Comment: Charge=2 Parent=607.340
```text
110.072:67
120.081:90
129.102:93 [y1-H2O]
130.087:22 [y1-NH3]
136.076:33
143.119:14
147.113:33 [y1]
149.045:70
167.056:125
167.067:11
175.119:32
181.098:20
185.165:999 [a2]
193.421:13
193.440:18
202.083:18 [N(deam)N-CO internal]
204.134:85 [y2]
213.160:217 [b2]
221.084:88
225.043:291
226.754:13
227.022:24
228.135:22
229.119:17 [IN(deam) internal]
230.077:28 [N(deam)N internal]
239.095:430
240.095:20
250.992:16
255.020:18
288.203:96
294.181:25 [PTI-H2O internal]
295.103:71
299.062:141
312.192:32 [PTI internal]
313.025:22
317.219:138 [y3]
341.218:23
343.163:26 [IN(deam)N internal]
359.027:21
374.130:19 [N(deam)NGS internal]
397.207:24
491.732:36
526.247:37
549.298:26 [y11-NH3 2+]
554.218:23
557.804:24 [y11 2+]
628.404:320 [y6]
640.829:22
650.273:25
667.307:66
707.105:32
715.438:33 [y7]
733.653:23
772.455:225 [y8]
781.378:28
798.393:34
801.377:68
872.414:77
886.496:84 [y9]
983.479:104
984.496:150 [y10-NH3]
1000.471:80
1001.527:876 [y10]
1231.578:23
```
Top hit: VIN(deam)NGSPTILGK
Estimated confidence: leaning, 80%
Alternative assignments: VINN(deam)GSPTILGK (doubtful, 10%)
Species: Homo sapiens

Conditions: The sample material stems from Homo sapiens. Fragmentation was done with HCD.